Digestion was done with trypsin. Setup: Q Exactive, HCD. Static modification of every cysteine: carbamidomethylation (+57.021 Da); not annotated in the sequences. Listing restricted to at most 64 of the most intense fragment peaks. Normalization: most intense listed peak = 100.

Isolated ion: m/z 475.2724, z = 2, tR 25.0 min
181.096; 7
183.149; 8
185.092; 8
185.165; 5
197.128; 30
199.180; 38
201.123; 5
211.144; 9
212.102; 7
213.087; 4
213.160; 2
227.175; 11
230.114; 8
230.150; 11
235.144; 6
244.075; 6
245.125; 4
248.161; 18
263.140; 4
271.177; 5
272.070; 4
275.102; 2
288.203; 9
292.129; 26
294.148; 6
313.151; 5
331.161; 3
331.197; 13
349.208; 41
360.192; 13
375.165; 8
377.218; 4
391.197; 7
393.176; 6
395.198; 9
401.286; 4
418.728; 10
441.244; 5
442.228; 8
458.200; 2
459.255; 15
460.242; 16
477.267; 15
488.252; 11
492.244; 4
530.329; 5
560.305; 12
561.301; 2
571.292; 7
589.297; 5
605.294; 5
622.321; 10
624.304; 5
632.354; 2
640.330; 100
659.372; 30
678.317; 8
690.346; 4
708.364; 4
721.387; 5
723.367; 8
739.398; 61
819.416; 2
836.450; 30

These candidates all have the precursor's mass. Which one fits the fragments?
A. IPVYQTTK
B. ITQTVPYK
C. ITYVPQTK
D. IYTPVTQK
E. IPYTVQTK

It is A, IPVYQTTK.

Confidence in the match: 99%
Peak labels: 248.161 y2, 349.208 y3, 477.267 y4, 640.330 y5, 739.398 y6, 836.450 y7, 418.728 y7++, 211.144 b2, 230.150 y2-H2O, 331.197 y3-H2O, 459.255 y4-H2O, 460.242 y4-NH3, 622.321 y5-H2O, 721.387 y6-H2O, 183.149 a2, 197.128 internal-PV, 212.102 internal-QT-H2O, 230.114 internal-QT, 235.144 internal-VY-CO, 263.140 internal-VY, 292.129 internal-YQ, 313.151 internal-QTT-H2O, 331.161 internal-QTT, 360.192 internal-PVY, 375.165 internal-YQT-H2O, 391.197 internal-VYQ, 393.176 internal-YQT, 488.252 internal-PVYQ, 492.244 internal-VYQT, 589.297 internal-PVYQT, 690.346 internal-PVYQTT